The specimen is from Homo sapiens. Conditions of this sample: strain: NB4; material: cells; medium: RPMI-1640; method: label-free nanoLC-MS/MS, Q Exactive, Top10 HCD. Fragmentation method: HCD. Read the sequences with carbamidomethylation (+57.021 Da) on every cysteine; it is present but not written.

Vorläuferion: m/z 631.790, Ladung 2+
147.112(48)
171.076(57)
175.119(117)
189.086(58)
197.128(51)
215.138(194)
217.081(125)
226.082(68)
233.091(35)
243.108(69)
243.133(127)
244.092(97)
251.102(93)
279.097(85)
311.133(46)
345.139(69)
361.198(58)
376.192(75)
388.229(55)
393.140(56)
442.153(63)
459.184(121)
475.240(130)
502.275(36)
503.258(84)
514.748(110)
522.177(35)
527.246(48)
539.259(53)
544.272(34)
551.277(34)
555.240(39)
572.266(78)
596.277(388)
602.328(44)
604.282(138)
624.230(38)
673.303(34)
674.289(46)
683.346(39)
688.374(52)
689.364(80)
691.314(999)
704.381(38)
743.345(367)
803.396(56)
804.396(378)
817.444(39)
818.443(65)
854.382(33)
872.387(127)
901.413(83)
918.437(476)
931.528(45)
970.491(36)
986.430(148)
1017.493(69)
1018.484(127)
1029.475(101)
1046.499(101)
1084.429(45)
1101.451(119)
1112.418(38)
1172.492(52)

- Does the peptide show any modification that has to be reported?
  No, none.

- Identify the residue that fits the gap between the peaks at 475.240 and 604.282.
  The match is glutamate (E): gap 129.042, residue mass 129.043.

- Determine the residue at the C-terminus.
  It is arginine (R).

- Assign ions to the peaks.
    691.314 y5
  918.437 y7
  804.396 y6
  604.282 y4
  475.240 y3
  217.081 b2
  459.184 b4
  175.119 y1
  514.748 y8-H2O++
  1029.475 y8-NH3
  1046.499 y8
  244.092 int. DQ
  901.413 y7-NH3
  572.266 b5
  243.108 int. QN
  345.139 b3
  442.153 b4-NH3
  189.086 a2
  361.198 y2
  674.289 y5-NH3
  555.240 b5-NH3
  544.272 a5
  673.303 y5-H2O

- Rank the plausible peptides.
  TDQNISENWR, 99%

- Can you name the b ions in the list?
  b2, b3, b4 and b5.

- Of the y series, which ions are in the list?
  y1, y2, y3, y4, y5, y6, y7 and y8.

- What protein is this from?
  Low molecular weight phosphotyrosine protein phosphatase (ACP1, P24666), residues 32 to 41.

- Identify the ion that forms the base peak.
  m/z 691.314 corresponds to y5, i.e. the last 5 residues (SENWR), charge 1+.